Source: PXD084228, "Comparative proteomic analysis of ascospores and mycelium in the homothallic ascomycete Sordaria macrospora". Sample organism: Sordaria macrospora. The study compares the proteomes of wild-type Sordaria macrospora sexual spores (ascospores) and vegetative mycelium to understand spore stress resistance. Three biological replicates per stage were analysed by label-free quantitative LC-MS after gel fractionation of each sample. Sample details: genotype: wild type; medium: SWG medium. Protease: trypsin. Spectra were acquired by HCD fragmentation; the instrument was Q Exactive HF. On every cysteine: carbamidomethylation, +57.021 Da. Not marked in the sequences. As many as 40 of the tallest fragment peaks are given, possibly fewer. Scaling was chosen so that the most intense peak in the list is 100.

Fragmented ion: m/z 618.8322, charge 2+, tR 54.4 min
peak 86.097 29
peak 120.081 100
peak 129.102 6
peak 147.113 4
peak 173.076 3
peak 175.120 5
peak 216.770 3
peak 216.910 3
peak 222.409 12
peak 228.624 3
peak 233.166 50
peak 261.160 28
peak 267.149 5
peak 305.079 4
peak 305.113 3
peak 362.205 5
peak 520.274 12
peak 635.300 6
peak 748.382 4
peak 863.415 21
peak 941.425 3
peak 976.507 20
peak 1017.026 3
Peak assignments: y1 +K 147.11; y3 +TN 362.21; y5 +GT 520.27; y6 +D 635.30; y7 +L 748.38; y8 +D 863.42; b2 +FL 261.16; b9 976.51; y1-H2O 129.10; a2 233.17; immonium L/I 86.10; immonium F 120.08
Likeliest peptide: FLIDLDGTTNK
How sure: 0.90
PTMs: none
Formula: C55H89N13O19
Theoretical neutral mass: 1235.6398 Da
Matched intensity: 86%
Bonds covered: 8 of 10
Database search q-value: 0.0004
Protein's organism: Sordaria macrospora
Precursor neutral mass: 1235.650 Da
Order taken from the database: F1-L2, G7-T8